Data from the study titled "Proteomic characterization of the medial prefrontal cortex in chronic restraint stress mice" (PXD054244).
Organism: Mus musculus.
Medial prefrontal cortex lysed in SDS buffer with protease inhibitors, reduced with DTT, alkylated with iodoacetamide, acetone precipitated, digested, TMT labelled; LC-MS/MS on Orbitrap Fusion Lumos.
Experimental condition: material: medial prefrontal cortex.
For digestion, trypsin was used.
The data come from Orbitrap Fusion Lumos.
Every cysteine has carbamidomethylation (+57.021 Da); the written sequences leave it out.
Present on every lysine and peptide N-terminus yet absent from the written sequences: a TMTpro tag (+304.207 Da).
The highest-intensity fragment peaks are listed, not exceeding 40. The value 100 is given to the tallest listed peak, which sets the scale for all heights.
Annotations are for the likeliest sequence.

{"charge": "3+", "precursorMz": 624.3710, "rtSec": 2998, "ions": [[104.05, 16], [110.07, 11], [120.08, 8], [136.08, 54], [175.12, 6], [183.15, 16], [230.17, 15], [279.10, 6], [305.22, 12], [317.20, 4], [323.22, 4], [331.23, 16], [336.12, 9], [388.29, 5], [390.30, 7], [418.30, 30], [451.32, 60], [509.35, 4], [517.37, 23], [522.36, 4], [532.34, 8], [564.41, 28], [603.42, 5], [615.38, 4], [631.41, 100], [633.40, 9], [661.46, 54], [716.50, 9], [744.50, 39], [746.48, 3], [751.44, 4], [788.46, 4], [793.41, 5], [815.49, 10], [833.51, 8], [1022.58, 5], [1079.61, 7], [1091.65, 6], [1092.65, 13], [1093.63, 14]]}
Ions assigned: 451.32 -> y1 +K, 564.41 -> y2 +L, 661.46 -> y3 +P, 331.23 -> y3²⁺, 418.30 -> b1 +L, 517.37 -> b2 +V, 631.41 -> b3 +N, 744.50 -> b4 +I, 1022.58 -> b6 +YD, 1079.61 -> b7 +G, 390.30 -> a1, 603.42 -> a3, 716.50 -> a4, 279.10 -> internal-YD, 336.12 -> internal-YDG, 104.05 -> M immonium, 136.08 -> Y immonium, 305.22 -> whole tag
Candidate peptides:
1) LVNIYDGMPLK, probability 99%
Bond coverage: 9 of 10 | Taxon: Mus musculus | Observed mass: 1870.091 Da